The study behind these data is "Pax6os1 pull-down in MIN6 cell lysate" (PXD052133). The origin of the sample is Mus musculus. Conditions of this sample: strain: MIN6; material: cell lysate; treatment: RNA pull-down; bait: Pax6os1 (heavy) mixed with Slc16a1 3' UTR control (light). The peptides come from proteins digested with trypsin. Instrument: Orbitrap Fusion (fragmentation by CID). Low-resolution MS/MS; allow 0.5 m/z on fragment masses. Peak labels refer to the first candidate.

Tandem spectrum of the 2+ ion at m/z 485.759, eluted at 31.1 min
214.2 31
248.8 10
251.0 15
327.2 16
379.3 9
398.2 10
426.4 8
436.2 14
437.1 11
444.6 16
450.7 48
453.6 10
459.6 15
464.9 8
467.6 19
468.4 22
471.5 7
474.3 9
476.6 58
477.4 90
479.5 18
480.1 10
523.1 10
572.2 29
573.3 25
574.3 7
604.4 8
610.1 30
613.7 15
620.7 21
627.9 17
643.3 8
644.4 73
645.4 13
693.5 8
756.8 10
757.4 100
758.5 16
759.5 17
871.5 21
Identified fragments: 214.2 (b2), 327.2 (b3), 379.3 (y7++), 398.2 (b4), 426.4 (y4), 476.6 (prec-H2O++), 573.3 (y5), 574.3 (y5 isotope), 643.3 (b6-NH3), 644.4 (y6), 645.4 (y6 isotope), 757.4 (y7), 758.5 (y7 isotope), 759.5 (b7), 871.5 (y8)
First choice: VNLAM(+15.99)DVGK(+8.01) (0.99)
Modifications: oxidation on M5 and a heavy SILAC label on K9 | Explained intensity: 47% | Cleavages seen: 6 of 8 | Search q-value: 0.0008 | Protein: Pyruvate kinase PKM (Pkm, P52480) | Location: 490-498 | Precursor neutral mass: 969.503 Da